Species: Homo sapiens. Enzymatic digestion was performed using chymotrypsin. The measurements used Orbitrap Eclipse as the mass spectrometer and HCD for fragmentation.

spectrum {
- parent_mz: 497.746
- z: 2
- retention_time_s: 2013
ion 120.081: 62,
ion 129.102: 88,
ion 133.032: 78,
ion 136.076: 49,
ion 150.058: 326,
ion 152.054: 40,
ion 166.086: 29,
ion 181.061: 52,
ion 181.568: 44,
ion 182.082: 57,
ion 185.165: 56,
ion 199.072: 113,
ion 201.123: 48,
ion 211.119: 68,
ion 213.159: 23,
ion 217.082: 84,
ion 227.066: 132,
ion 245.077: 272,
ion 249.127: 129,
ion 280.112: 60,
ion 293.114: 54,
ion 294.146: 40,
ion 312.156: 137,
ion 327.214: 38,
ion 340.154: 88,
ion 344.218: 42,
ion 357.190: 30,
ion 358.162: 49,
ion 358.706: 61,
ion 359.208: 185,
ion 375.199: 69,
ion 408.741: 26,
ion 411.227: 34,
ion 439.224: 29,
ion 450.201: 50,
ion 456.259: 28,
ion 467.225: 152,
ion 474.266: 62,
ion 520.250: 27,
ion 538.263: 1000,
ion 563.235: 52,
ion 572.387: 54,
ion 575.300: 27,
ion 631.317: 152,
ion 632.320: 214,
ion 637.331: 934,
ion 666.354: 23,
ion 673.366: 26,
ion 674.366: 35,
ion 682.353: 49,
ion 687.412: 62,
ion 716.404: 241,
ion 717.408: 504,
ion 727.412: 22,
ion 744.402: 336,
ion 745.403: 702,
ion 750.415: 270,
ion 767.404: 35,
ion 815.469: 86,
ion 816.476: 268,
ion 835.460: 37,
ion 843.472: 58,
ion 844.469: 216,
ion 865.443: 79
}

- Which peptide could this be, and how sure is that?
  {"EDIVAREY": 0.98}

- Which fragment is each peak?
  538.26 = y4+, 637.33 = y5+, 245.08 = b2+, 750.42 = y6+, 467.23 = y3+, 227.07 = b2-H2O+, 340.15 = b3-H2O+, 217.08 = a2+, 865.44 = y7+, 182.08 = y1+, 293.11 = y2-H2O+, 450.20 = y3-NH3+, 358.16 = b3+, 136.08 = Y immonium, 327.21 = internal-VAR, 357.19 = internal-ARE, 439.22 = b4-H2O+, 456.26 = internal-VARE, 520.25 = y4-H2O+, 666.35 = b6-H2O+

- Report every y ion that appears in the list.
  y1, y3, y4, y5, y6 and y7.

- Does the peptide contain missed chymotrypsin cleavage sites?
  No, none.

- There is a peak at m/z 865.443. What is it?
  Peak m/z 865.443 -> y7+: the last 7 residues (DIVAREY), charge 1+.